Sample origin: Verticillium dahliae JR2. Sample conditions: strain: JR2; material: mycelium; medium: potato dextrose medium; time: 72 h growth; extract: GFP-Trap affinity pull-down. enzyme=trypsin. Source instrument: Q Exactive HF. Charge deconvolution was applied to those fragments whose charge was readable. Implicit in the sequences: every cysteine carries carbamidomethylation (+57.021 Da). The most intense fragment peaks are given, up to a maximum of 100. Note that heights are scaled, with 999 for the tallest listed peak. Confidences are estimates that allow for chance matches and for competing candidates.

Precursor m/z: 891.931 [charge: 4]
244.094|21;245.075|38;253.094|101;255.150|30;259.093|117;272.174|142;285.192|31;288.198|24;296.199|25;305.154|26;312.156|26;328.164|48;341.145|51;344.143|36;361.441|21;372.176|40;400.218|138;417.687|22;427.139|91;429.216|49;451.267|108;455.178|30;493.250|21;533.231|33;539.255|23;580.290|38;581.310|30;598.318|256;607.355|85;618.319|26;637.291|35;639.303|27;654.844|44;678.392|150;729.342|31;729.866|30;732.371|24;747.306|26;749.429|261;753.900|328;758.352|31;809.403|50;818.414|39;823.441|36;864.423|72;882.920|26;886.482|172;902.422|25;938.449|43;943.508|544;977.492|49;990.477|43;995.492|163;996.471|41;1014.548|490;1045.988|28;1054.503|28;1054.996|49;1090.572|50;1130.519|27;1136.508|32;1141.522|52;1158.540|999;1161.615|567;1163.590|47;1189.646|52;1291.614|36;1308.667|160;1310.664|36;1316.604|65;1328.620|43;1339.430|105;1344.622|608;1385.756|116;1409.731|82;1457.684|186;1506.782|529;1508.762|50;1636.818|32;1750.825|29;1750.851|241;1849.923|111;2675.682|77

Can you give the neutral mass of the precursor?
Applying (m/z − 1.00728) × 4 yields 3563.695 Da.

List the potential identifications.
{"KGVDPTPQDGYWIEEVDEPTFFAGHAAGVYLR": 0.99}

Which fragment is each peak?
288.198 → y2
451.267 → y3
607.355 → y5
678.392 → y6
749.429 → y7
886.482 → y8
943.508 → y9
1014.548 → y10
1161.615 → y11
581.310 → y11^2
654.844 → y12^2
1409.731 → y13
1506.782 → y14
753.900 → y14^2
818.414 → y15^2
1750.851 → y16
1849.923 → y17
1054.503 → y19^2
285.192 → b3
400.218 → b4
598.318 → b6
938.449 → b9
1158.540 → b11
1344.622 → b12
809.403 → y15-H2O^2
1045.988 → y19-NH3^2
1141.522 → b11-NH3
244.094 → QD internal
245.075 → DE internal
259.093 → EE internal
312.156 → VDP internal
341.145 → PQD internal
344.143 → EVD internal
372.176 → IEE internal
747.306 → PQDGYW internal
1054.996 → y19^2 isotope

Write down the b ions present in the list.
b3, b4, b6, b9, b11 and b12.